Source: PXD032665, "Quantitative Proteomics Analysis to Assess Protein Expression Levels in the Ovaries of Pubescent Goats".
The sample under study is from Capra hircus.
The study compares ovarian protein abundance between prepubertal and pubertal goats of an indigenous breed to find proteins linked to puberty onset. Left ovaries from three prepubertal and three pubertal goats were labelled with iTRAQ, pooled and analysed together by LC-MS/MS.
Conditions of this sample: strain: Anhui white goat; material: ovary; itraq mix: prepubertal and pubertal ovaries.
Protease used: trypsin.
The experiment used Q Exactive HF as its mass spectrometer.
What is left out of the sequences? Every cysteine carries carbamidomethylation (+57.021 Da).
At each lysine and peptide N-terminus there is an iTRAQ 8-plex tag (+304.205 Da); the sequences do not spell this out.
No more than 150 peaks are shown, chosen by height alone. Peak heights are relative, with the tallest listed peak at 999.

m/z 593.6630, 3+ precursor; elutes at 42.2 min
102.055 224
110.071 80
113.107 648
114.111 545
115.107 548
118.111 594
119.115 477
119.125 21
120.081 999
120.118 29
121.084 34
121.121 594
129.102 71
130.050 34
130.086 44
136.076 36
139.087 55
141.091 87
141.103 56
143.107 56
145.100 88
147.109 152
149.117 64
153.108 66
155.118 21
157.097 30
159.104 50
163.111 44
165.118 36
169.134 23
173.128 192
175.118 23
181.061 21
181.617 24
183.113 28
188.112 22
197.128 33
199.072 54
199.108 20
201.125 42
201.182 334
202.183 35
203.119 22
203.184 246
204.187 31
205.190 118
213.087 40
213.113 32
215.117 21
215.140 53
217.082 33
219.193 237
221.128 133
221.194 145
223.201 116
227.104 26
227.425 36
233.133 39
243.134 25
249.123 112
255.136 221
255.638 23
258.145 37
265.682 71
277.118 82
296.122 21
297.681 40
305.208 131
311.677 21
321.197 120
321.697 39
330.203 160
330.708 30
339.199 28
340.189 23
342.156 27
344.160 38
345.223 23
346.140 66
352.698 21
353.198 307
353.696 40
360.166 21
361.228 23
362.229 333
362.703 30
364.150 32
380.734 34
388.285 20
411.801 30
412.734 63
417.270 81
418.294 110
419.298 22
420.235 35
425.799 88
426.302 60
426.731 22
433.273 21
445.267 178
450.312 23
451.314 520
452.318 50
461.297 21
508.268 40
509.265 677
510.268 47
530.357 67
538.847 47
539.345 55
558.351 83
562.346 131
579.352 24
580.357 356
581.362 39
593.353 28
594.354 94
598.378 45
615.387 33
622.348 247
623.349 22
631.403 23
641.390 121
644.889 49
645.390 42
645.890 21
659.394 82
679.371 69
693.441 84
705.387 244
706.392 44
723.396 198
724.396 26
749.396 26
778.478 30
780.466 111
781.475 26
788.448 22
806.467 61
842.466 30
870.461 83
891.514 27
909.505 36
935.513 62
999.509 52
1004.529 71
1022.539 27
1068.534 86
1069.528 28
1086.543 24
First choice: GM[+15.9949]ITFESLEK (99%)
Modifications: oxidation on M2
Chemical formula: C65[13C]14H131N17[15N]2O24S
Monoisotopic mass: 1777.9745 Da
Mass error: -4.1 ppm
Matched intensity: 51%
Bond coverage: 9 of 9
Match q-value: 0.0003
Protein match: Plasminogen receptor with a C-terminal lysine (PLGRKT, A0A8C2S2G2)
Location: 227-236
Protein's organism: Capra hircus
Observed mass: 1777.967 Da
Annotated peaks: {"451.314": "y1", "580.357": "y2", "693.441": "y3", "780.466": "y4", "909.505": "y5", "362.229": "b1", "509.265": "b2", "622.348": "b3", "723.396": "b4", "870.461": "b5", "999.509": "b6", "1086.543": "b7", "562.346": "y2-H2O", "891.514": "y5-H2O", "445.267": "b2-CH4SO", "558.351": "b3-CH4SO", "659.394": "b4-CH4SO", "705.387": "b4-H2O", "806.467": "b5-CH4SO", "1022.539": "b7-CH4SO", "1068.534": "b7-H2O", "842.466": "a5", "346.140": "internal FES-H2O", "364.150": "internal FES", "102.055": "E immonium", "305.208": "intact tag", "113.107": "reporter", "114.111": "reporter", "115.107": "reporter", "118.111": "reporter", "119.115": "reporter", "120.118": "reporter", "121.121": "reporter", "452.318": "y1+i", "510.268": "b2+i", "581.362": "y2+i", "623.349": "b3+i", "706.392": "b4-H2O+i", "724.396": "b4+i", "781.475": "y4+i", "1069.528": "b7-H2O+i"}